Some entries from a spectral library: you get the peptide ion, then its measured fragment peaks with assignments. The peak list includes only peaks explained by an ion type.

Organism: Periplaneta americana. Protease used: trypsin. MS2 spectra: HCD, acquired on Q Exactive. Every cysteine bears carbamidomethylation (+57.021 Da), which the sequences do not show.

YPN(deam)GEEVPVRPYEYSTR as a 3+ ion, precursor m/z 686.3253
(136.076, 38) "Y immonium"
(175.120, 3) "y1"
(213.087, 4) "internal PN(deam)"
(233.129, 9) "a2"
(261.125, 3) "b2"
(302.099, 2) "internal N(deam)GE"
(376.149, 3) "b3"
(399.151, 3) "internal PN(deam)GE"
(526.262, 5) "y4"
(631.971, 100) "y16^3+"
(634.325, 26) "y10^2+"
(683.858, 13) "y11^2+"
(739.374, 3) "y12-18^2+"
(748.384, 19) "y12^2+"
(812.896, 4) "y13^2+"
(841.412, 40) "y14^2+"
(889.922, 4) "y15-18^2+"
(890.411, 5) "y15-17^2+"
(898.928, 75) "y15^2+"
(915.405, 3) "y7"
(938.445, 3) "y16-18^2+"
(947.456, 22) "y16^2+"
Confidence: 0.99

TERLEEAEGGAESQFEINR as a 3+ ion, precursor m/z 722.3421
(101.071, 18) "Q immonium"
(102.055, 17) "E immonium"
(201.086, 15) "internal EA"
(289.162, 23) "y2"
(402.244, 54) "y3"
(531.286, 48) "y4"
(629.315, 18) "b5"
(678.355, 100) "y5"
(758.364, 18) "b6"
(806.417, 42) "y6"
(829.395, 24) "b7"
(893.438, 63) "y7"
(958.438, 52) "b8"
(959.428, 17) "y17-17^2+"
(1015.456, 20) "b9"
(1022.480, 21) "y8"
(1072.477, 63) "b10"
Confidence: 0.99